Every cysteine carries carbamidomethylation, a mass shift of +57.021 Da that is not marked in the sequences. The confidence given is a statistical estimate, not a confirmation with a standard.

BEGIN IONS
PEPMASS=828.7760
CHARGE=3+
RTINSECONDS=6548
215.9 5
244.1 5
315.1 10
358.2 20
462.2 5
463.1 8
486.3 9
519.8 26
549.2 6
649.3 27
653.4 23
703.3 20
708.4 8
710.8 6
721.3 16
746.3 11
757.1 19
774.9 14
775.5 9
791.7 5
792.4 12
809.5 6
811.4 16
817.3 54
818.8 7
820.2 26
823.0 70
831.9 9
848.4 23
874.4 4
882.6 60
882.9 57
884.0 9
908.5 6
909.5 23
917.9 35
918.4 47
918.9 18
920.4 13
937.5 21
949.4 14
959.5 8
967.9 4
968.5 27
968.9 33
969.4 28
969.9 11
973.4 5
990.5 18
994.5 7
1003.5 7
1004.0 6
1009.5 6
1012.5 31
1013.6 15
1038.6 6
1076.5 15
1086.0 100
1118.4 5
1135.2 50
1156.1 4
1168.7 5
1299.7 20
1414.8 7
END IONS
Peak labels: {"1038.6": "y9+", "519.8": "y9++", "653.4": "y12++ +PAV", "831.9": "y15++ +DNQ", "882.6": "y16++ +T", "918.4": "y17++ +A", "968.9": "y18++ +T", "1012.5": "y19++ +S", "1086.0": "y20++ +F", "1135.2": "y21++ +V", "757.1": "y21+++", "315.1": "b3+ +SQV", "462.2": "b4+ +F", "549.2": "b5+ +S", "721.3": "b7+ +TA", "937.5": "b9+ +TD", "1156.1": "b22++", "708.4": "y13-H2O++", "959.5": "y18-H2O++", "1076.5": "y20-H2O++", "703.3": "b7-H2O+", "920.4": "b9-NH3+", "823.0": "precursor-H2O+++"}
Proposed peptides:
1) SQVFSTATDNQPAVSIHVLQGER [firm]
Formula: C106H170N32O37
Calculated mass: 2483.2405 Da
Precursor error: +26.4 ppm
Matched intensity: 50%
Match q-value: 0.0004
Source protein: Chaperone protein DnaK (dnaK, S7VBF7)
Residues: 418-440
Protein's organism: Desulfococcus multivorans
Measured neutral mass: 2483.306 Da
Order not fixed by the main ion series: S1-Q2, N10-Q11, P12-V14, S15-E22

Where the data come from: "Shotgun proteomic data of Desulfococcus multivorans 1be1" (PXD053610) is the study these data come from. Organism of origin: Desulfococcus multivorans DSM 2059. Conditions of this sample: strain: 1be1 (DSM 2059); material: cells; extract: whole-cell lysate, tryptic digest (soluble proteins, shotgun). Digestion was done with trypsin. Mass spectrometer: Bruker Daltonics amaZon series. Fragment m/z values are accurate only to about 0.5.